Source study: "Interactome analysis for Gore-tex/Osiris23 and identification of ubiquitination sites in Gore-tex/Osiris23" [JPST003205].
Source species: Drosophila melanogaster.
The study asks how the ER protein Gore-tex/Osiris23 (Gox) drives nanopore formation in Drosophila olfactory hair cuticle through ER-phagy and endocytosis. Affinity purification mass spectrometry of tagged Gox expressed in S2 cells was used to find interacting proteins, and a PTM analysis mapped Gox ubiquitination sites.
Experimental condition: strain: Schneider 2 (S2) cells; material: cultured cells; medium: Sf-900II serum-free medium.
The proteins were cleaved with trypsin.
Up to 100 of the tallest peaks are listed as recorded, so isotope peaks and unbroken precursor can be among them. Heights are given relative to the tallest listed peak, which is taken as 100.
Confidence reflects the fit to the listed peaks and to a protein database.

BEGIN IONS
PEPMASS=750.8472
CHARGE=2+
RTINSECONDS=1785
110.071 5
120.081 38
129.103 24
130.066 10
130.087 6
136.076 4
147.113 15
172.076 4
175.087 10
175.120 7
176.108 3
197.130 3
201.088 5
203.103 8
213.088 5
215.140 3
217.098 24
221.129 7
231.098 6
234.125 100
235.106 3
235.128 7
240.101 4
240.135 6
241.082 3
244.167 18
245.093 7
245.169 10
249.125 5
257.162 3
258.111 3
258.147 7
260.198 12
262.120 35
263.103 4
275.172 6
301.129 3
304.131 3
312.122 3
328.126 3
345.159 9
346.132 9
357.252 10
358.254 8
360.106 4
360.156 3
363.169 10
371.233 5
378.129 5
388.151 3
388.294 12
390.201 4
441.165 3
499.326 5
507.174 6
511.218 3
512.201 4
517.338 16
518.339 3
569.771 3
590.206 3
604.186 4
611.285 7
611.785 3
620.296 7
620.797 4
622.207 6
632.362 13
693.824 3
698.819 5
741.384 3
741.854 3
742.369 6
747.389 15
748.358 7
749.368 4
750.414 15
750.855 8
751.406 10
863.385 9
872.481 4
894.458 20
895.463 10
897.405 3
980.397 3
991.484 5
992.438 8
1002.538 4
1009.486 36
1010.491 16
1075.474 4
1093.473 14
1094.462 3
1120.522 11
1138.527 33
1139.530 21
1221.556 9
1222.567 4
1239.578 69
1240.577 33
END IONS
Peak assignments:
mz,ion
147.113,y1 +K
260.198,y2 +L
388.294,y3 +K
517.338,y4 +E
632.362,y5 +D
747.389,y6 +D
894.458,y7 +F
1009.486,y8 +D
1138.527,y9 +E
569.771,y9++
1239.578,y10 +T
620.296,y10++
693.824,y11++ +F
262.120,b2 +NF
363.169,b3 +T
129.103,y1-H2O
130.087,y1-NH3
499.326,y4-H2O
991.484,y8-H2O
1120.522,y9-H2O
1221.556,y10-H2O
611.285,y10-H2O++
245.093,b2-NH3
345.159,b3-H2O
590.206,b5-NH3
234.125,a2
741.854,precursor-H2O++
203.103,internal TE-CO
213.088,internal TE-H2O
221.129,internal FT-CO
231.098,internal TE
240.135,internal EK-H2O
249.125,internal FT
258.147,internal EK
263.103,internal DF
360.106,internal DDE
371.233,internal EKL
378.129,internal DFD
507.174,internal EDFD
120.081,Imm-F
235.128,a2 isotope
518.339,y4 isotope
611.785,y10-H2O++ isotope
620.797,y10++ isotope
895.463,y7 isotope
1010.491,y8 isotope
1139.530,y9 isotope
1222.567,y10-H2O isotope
1240.577,y10 isotope
Call: NFTEDFDDEKLK
Match confidence: 99%
Also possible: n/a
Explained intensity: 69%; Cleavages seen: 11 of 11; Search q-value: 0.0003